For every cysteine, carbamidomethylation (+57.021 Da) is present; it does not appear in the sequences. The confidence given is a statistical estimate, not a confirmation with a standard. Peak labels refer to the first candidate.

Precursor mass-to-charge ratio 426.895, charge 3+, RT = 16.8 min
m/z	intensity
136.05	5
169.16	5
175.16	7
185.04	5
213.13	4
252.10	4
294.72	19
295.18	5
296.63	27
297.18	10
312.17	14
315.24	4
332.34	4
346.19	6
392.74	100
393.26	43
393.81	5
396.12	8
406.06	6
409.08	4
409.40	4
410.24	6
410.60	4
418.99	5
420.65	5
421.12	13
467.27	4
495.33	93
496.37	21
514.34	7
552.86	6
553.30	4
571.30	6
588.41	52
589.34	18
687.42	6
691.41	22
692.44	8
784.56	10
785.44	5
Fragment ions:
- 175.16: y1 +R
- 312.17: y2 +H
- 213.13: y3(2+) +L
- 588.41: y4 +Y
- 294.72: y4(2+)
- 687.42: y5 +V
- 784.56: y6 +P
- 392.74: y6(2+)
- 514.34: y9(2+) +SGV
- 252.10: b2 +HN
- 396.12: b4 +SG
- 495.33: b5 +V
- 296.63: b6(2+) +P
- 691.41: b7 +V
- 346.19: b7(2+)
- 552.86: b10(2+) +YLH
- 421.12: p-H2O(3+)
- 136.05: imm(Y)
- 496.37: b5 13C
- 589.34: y4 13C
- 692.44: b7 13C
- 785.44: y6 13C
Best hit: HNSGVPVYLHR
Est. probability: 99%
Other possibilities: n/a
PTMs: none | Formula: C57H87N19O15 | Matched intensity: 78% | Protein: Microprocessor complex subunit DGCR8 (DGCR8, Q8WYQ5) | Location: 312-322

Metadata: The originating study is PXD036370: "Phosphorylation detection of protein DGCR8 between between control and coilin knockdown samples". This one is from Homo sapiens. Sample details: material: DGCR8 protein gel band; genotype: control; extract: in-gel tryptic digest. The protease here was trypsin. The mass spectrometer used was Orbitrap Fusion, with CID as the fragmentation method. Fragments were measured at unit resolution, so match them within 0.5 m/z.